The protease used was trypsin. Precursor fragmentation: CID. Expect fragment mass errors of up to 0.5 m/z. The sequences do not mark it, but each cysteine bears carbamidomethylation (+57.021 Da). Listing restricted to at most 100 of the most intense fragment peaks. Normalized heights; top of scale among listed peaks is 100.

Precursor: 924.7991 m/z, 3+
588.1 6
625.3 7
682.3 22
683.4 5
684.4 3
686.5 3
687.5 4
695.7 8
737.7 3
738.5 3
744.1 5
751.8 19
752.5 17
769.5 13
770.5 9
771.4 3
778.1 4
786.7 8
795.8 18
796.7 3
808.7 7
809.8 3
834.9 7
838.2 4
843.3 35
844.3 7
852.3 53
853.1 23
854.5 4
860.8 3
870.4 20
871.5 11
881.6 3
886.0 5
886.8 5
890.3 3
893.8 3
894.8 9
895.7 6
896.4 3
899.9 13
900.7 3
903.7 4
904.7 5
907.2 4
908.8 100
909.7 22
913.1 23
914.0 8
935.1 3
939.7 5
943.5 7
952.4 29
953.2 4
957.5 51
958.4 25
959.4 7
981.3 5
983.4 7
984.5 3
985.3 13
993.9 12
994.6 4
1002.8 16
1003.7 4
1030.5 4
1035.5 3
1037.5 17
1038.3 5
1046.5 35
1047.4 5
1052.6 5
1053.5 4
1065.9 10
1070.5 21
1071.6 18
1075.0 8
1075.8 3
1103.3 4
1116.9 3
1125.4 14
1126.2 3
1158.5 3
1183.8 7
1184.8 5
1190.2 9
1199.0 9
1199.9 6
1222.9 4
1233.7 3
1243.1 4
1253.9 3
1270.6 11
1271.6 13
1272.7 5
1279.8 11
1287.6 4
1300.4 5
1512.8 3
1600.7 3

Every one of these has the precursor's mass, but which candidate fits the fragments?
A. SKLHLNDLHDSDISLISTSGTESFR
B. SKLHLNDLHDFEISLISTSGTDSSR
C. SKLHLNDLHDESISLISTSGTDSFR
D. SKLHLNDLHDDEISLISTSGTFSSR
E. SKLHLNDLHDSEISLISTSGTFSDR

The peptide is SKLHLNDLHDSEISLISTSGTFSDR (E). Matched ions (b and y): 4 for A, 5 for B, 21 for C, 4 for D and 23 for E.

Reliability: 99%
Annotated peaks: 625.3 y5; 682.3 y6 +G; 769.5 y7 +S; 870.4 y8 +T; 957.5 y9 +S; 1070.5 y10 +I; 1183.8 y11 +L; 1270.6 y12 +S; 1512.8 y14 +EI; 695.7 b12++; 751.8 b13++ +I; 795.8 b14++ +S; 852.3 b15++ +L; 908.8 b16++ +I; 952.4 b17++ +S; 1002.8 b18++ +T; 1046.5 b19++ +S; 1125.4 b21++ +GT; 1199.0 b22++ +F; 843.3 b15-H2O++ or b15-NH3++; 871.5 y8 13C; 958.4 y9 13C; 1184.8 y11 13C